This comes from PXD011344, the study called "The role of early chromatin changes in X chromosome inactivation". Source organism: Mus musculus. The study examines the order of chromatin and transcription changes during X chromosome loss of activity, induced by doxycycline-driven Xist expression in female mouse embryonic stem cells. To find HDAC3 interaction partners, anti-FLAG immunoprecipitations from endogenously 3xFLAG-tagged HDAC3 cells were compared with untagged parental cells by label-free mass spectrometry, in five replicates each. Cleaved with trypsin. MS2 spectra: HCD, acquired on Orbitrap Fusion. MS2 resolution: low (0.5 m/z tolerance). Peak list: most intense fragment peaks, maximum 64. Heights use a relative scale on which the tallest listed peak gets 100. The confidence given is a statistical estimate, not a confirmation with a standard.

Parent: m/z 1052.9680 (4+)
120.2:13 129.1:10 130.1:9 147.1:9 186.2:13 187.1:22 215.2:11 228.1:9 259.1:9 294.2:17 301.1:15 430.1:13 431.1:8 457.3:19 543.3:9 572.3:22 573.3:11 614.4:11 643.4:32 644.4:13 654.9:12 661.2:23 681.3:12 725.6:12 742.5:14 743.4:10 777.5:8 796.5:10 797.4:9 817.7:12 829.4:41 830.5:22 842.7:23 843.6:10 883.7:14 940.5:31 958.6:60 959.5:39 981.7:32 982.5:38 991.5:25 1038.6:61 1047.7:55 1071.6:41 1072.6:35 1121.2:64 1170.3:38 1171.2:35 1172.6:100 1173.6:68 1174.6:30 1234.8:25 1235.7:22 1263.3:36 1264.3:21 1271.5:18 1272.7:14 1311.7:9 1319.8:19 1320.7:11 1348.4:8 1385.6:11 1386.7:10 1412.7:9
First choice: DQGSRHDS(+79.97)EQDNSDNNTIFVQGLGENVTIESVADYFK
P(correct): 35%
Other candidates: DQGSRHDSEQDNS(+79.97)DNNTIFVQGLGENVTIESVADYFK, 30%; DQGSRHDSEQDNSDNNT(+79.97)IFVQGLGENVTIESVADYFK, 20%; DQGS(+79.97)RHDSEQDNSDNNTIFVQGLGENVTIESVADYFK, 15%
Too few site-determining ions to place the modification firmly.
What each peak is (best match):
ion	m/z
y10	1172.6
y10 isotope	1173.6
b19++	1121.2
b18-H2O++	1038.6
y8	958.6
b18++	1047.7
y7	829.4
y9	1071.6
y8 isotope	959.5
b20++	1170.3
b22++	1263.3
y9 isotope	1072.6
y5	643.4
b16++	940.5
b21++	1234.8
y4	572.3
y7 isotope	830.5
y3	457.3
b23++	1319.8
y11	1271.5
y2	294.2
b3	301.1
y6	742.5
immonium F	120.2
y5 isotope	644.4
b6	681.3
y4 isotope	573.3
y12	1385.6
b7	796.5
y1-H2O	129.1
y12 isotope	1386.7
b25++	1412.7
y1	147.1
b24++	1348.4
b14-H3PO4++	777.5